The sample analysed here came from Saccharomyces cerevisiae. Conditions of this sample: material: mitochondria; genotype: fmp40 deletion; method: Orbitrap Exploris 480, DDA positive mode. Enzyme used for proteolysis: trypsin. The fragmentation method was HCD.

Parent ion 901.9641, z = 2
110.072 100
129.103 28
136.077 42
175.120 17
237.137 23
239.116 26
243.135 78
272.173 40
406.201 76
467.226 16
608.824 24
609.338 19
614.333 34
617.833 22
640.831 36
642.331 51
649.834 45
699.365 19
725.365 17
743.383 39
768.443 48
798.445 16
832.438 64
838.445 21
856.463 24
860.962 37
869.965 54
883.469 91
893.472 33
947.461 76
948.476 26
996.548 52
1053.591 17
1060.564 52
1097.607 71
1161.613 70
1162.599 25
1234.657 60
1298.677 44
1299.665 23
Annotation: [(175.120, "y1 +R"), (272.173, "y2 +P"), (832.438, "y8"), (947.461, "y9 +N(deam)"), (1060.564, "y10 +L"), (1161.613, "y11 +T"), (1298.677, "y12 +H"), (649.834, "y12++"), (699.365, "y13++ +V"), (243.135, "b2 +LE"), (406.201, "b3 +Y"), (642.331, "b5 +VH"), (743.383, "b6 +T"), (856.463, "b7 +L"), (768.443, "y8-CH4SO"), (883.469, "y9-CH4SO"), (996.548, "y10-CH4SO"), (1097.607, "y11-CH4SO"), (1234.657, "y12-CH4SO"), (617.833, "y12-CH4SO++"), (640.831, "y12-H2O++"), (725.365, "b6-H2O"), (838.445, "b7-H2O"), (614.333, "a5"), (869.965, "precursor-CH4SO++"), (237.137, "int. VH"), (239.116, "int. HT"), (467.226, "int. HTLN(deam)"), (110.072, "imm. H"), (136.077, "imm. Y")]
Possible identities:
#1 LEYVHTLN(deam)GTAM(ox)AIPR [high]
Modifications: deamidation on N8 and oxidation on M12 | Calculated mass: 1801.9033 Da | Share of listed intensity explained: 85% | Backbone bonds with an ion: 9 of 15 | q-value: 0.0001 | From protein: Serine--tRNA ligase, mitochondrial (DIA4, P38705) | Observed mass: 1801.914 Da | Order taken from the database: L1-E2, G9-I14